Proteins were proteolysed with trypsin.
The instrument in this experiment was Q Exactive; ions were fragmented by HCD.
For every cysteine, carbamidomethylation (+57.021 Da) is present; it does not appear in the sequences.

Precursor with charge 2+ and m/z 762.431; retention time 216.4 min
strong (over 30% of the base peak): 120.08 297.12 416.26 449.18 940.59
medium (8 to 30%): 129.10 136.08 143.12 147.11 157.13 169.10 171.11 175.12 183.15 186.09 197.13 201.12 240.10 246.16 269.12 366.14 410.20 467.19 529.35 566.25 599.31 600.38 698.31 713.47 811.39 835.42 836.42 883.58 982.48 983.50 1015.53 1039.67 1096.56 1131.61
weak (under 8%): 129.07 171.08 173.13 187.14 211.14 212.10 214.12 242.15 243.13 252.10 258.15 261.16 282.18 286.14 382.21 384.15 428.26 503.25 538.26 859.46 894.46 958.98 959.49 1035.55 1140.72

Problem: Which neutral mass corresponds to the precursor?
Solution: Using (m/z − 1.00728) × 2, the mass is 1522.847 Da.

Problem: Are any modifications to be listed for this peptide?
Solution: Yes, the following: cyclisation to pyroglutamate on the N-terminus.

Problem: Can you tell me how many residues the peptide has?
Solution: A total of 17 residues.

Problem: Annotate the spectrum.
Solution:
129.07	internal GA
143.12	internal GI-CO
171.11	internal GI
173.13	internal TV-CO
175.12	y1
186.09	internal GAG
201.12	internal TV
212.10	a3
214.12	internal VGG
240.10	b3
242.15	internal AIG
246.16	y2
258.15	internal TVG
269.12	a4
297.12	b4
366.14	b5-H2O
384.15	b5
416.26	y4
467.19	b6-H2O
529.35	y5
566.25	b7-H2O
600.38	y6
698.31	b9
713.47	y7
811.39	b10
883.58	y9
940.59	y10
1039.67	y11

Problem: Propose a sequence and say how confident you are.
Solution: (pyro)-QGAGSTVGGILAIGLAR
Confidence: near certain

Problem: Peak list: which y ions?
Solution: y1, y2, y4, y5, y6, y7, y9, y10 and y11.